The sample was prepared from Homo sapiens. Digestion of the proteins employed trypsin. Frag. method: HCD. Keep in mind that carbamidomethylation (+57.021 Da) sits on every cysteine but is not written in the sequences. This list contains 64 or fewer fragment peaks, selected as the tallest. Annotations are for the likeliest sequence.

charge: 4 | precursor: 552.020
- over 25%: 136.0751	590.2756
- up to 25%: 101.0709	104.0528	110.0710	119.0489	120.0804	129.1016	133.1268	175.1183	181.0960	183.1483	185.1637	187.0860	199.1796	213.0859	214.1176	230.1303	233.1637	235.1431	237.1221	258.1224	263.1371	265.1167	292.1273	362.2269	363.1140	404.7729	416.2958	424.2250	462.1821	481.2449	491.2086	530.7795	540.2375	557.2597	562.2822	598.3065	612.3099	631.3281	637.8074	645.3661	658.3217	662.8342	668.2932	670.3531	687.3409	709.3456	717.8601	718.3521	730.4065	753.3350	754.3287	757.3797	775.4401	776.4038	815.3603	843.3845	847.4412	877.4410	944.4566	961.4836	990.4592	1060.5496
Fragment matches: 175.1183 -> y(1), 416.2958 -> y(3), 645.3661 -> y(5), 776.4038 -> y(6), 847.4412 -> y(7), 424.2250 -> y(7) 2+, 961.4836 -> y(8), 481.2449 -> y(8) 2+, 1060.5496 -> y(9), 530.7795 -> y(9) 2+, 612.3099 -> y(10) 2+, 662.8342 -> y(11) 2+, 491.2086 -> b(4), 590.2756 -> b(5), 753.3350 -> b(6), 944.4566 -> y(8)-NH3, 717.8601 -> y(12)-H2O 2+, 718.3521 -> y(12)-NH3 2+, 562.2822 -> a(5), 214.1176 -> int. VN, 235.1431 -> int. VY-CO, 237.1221 -> int. TY-CO, 263.1371 -> int. VY, 265.1167 -> int. TY, 292.1273 -> int. YQ, 363.1140 -> int. CMA, 462.1821 -> int. CMAV, 101.0709 -> imm(Q), 104.0528 -> imm(M), 136.0751 -> imm(Y)
Possible peptides:
* KCMAVYQTYVNAMNDKIR (prob. 99%)
Modified residues: only the fixed ones | Monoisotopic mass: 2204.0541 Da | Taxon: Homo sapiens